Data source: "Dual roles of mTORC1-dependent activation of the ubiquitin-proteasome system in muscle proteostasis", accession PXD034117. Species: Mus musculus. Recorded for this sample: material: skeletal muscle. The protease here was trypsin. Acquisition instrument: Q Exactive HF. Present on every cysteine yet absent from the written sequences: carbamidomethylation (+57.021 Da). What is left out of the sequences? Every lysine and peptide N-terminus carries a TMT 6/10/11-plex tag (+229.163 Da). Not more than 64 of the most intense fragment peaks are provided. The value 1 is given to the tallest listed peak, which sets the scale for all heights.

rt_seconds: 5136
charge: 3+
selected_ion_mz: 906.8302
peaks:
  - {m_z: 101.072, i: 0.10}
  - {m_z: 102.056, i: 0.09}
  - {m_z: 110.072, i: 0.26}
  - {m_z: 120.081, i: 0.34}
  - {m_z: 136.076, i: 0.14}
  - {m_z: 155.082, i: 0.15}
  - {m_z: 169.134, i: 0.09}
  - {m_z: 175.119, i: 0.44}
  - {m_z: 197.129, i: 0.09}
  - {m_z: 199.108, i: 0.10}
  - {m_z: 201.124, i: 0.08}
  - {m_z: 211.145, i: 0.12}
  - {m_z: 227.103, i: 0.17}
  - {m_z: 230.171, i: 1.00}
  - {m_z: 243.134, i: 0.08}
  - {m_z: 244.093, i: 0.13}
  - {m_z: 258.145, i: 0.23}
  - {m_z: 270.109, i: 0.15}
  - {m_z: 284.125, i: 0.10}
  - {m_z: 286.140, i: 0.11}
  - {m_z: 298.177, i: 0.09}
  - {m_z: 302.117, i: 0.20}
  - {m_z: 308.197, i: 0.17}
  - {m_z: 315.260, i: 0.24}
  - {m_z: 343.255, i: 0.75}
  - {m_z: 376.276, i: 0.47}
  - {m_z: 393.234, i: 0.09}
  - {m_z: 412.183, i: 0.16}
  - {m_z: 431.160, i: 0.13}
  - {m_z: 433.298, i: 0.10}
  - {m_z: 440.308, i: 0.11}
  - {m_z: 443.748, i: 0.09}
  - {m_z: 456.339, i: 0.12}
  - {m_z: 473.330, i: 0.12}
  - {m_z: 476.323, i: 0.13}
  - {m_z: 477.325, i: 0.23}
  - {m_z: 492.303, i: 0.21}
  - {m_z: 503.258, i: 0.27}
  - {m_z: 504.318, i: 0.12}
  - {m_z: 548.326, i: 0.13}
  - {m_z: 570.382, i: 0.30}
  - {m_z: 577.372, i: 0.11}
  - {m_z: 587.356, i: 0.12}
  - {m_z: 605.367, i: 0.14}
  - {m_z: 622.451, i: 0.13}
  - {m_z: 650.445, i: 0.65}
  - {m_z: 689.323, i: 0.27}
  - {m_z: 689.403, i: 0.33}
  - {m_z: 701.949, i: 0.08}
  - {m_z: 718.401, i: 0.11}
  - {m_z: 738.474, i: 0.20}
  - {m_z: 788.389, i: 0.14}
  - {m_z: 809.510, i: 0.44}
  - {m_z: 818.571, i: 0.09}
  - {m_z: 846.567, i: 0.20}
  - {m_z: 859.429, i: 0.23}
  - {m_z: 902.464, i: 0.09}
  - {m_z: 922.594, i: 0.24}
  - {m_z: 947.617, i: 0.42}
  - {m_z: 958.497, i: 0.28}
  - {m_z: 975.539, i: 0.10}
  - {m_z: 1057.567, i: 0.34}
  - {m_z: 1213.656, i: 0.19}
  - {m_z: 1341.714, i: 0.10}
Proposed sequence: LPPLPVTPGM[+15.9949]EGAGVVVAVGEGVGDR, confident
Chemical formula: C117[13C]4H201N30[15N]O37S | Precursor mass error: +2.3 ppm | Share of listed intensity explained: 53% | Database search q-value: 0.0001 | From protein: Synaptic vesicle membrane protein VAT-1 homolog (Vat1, Q62465) | Residues: 116-141 | Species: Mus musculus | Residues whose order the peaks leave open: P3-L4, P5-V6, P8-E11, G12-A13, G14-V15, G20-E21, G22-D25
Peaks accounted for: imm. E = 102.06 | y1 = 175.12 | cleaved tag = 230.17 | internal-GEG = 244.09 | internal-VGE = 286.14 | internal-PVT = 298.18 | internal-PGM[+15.9949] = 302.12 | internal-PPL = 308.20 | a1 = 315.26 | b1 = 343.26 | internal-PGM[+15.9949]E = 431.16 | b2 = 440.31 | y5 = 503.26 | internal-PPLPV = 504.32 | internal-PPLPVT = 605.37 | a4 = 622.45 | b4 = 650.45 | y7 = 689.32 | y8 = 788.39 | a6 = 818.57 | b6 = 846.57 | y9 = 859.43 | b7 = 947.62 | y10 = 958.50 | y11 = 1057.57 | y13 = 1213.66 | y15 = 1341.71